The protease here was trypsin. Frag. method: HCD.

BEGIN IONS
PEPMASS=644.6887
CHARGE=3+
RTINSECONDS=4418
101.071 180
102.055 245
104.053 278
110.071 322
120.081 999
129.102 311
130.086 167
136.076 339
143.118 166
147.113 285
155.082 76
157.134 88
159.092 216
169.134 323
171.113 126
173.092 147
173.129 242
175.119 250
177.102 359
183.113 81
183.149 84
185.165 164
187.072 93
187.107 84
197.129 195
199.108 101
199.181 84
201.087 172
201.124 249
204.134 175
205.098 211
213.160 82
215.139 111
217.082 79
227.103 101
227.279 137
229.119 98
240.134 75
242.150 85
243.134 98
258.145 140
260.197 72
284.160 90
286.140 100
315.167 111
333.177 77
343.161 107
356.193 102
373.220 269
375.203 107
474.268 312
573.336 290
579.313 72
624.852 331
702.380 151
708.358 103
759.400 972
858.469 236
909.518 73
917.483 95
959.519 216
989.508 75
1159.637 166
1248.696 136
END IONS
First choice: GFIGIDGISLTVGEVTPTR (high, 99%)
Modifications: none | Molecular formula: C86H142N22O28 | Calculated monoisotopic mass: 1931.0364 Da | Mass error: +4.1 ppm | Matched intensity: 44% | Bonds covered: 11 of 18 | Order taken from the database: G1-F2, I3-G4, I5-I8, S9-L10, P17-T18
What each peak is: 102.055 -> imm E; 120.081 -> imm F; 175.119 -> y1; 177.102 -> a2; 205.098 -> b2; 240.134 -> int. GIS-H2O; 258.145 -> int. GIS; 286.140 -> int. GID; 343.161 -> int. GIDG; 356.193 -> y3-NH3; 373.220 -> y3; 375.203 -> b4; 474.268 -> y4; 573.336 -> y5; 702.380 -> y6; 759.400 -> y7; 858.469 -> y8; 959.519 -> y9; 1159.637 -> y11